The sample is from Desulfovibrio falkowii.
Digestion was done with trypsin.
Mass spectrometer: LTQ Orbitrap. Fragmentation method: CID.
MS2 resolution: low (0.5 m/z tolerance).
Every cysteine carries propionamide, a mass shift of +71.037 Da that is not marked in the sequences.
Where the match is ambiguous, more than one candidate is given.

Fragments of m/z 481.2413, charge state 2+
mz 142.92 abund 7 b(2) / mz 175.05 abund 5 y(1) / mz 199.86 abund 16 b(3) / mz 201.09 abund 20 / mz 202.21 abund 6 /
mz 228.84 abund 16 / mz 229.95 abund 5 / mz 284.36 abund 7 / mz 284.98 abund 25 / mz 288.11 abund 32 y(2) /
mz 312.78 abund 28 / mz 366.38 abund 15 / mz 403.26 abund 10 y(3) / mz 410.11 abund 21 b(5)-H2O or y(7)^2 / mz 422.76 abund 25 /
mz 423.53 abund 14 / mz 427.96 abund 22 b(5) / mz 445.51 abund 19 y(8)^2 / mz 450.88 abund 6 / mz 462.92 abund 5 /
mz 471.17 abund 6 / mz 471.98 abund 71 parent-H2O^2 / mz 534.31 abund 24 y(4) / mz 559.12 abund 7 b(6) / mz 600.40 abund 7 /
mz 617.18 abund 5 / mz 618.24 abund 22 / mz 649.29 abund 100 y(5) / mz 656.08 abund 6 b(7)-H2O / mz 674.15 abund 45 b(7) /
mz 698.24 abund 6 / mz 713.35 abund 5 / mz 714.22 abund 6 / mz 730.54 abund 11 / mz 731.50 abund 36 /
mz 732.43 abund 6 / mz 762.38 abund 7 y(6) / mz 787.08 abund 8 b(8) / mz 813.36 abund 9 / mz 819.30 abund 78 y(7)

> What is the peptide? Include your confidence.
AAGLDMDIR
Confidence in the match: 99%
Other candidates: none in contention

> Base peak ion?
Peak m/z 649.29 -> y(5): the last 5 residues (DMDIR), charge 1+.

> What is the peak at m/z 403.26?
At m/z 403.26 the ion is y(3), which denotes the last 3 residues (DIR), charge 1+.

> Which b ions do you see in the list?
b2, b3, b5, b6, b7 and b8.